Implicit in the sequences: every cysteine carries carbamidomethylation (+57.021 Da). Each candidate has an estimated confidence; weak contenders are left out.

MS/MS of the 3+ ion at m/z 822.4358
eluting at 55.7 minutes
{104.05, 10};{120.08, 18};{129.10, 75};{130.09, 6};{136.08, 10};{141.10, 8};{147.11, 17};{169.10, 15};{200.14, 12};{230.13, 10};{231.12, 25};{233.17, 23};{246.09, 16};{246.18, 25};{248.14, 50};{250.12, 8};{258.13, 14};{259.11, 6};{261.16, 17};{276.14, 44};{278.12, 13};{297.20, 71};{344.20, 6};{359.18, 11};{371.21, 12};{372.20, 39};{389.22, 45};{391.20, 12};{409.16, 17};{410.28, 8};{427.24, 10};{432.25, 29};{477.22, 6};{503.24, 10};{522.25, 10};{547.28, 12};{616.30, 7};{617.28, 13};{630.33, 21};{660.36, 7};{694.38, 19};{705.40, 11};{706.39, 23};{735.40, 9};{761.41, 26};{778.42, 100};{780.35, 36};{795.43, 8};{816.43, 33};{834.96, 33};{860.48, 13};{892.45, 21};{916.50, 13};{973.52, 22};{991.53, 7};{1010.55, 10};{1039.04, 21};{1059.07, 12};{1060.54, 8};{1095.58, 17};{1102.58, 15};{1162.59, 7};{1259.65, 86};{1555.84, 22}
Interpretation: QFLMNYLPAKPGNMVTIDGEVK
Chance of being right: 99%
Modifications: none
Elemental formula: C111H177N27O32S2
Bond coverage: 17 of 21
Protein: tRNA-specific 2-thiouridylase MnmA (mnmA, A0A5F0N084)
Location: 213-234
Taxon: Carnobacterium divergens
Measured neutral mass: 2464.286 Da
Peak identities:
ion	m/z
y1	147.11
y2	246.18
y4	432.25
y5	547.28
y6	660.36
y7	761.41
y8	860.48
y9	991.53
y11	1162.59
y12	1259.65
y12++	630.33
y13++	694.38
y15	1555.84
y15++	778.42
y16++	834.96
y17++	916.50
y18++	973.52
y19++	1039.04
y20++	1095.58
b2	276.14
b3	389.22
y1-H2O	129.10
y1-NH3	130.09
b2-H2O	258.13
b2-NH3	259.11
b3-H2O	371.21
b3-NH3	372.20
b4-NH3	503.24
b5-H2O	616.30
b5-NH3	617.28
b6-NH3	780.35
b7-H2O	892.45
b9-H2O	1060.54
a2	248.14
precursor-H2O+++	816.43
int PA-CO	141.10
int PA	169.10
int AK	200.14
int FL-CO	233.17
int MN	246.09
int NY-CO	250.12
int FL	261.16
int NY	278.12
int PAK	297.20
int LMN	359.18
int NYL	391.20
int MNY	409.16
int LPAK	410.28
int LMNY	522.25
imm(M)	104.05
imm(F)	120.08
imm(Y)	136.08

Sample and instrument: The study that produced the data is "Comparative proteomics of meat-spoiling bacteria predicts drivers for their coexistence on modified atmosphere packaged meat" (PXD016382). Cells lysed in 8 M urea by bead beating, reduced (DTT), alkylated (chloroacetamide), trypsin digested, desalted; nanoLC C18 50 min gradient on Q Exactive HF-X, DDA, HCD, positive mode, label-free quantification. Recorded for this sample: material: bacterial cells; medium: meat simulation medium; time: exponential growth phase. Protease used: trypsin. Acquisition: HCD on Q Exactive HF-X.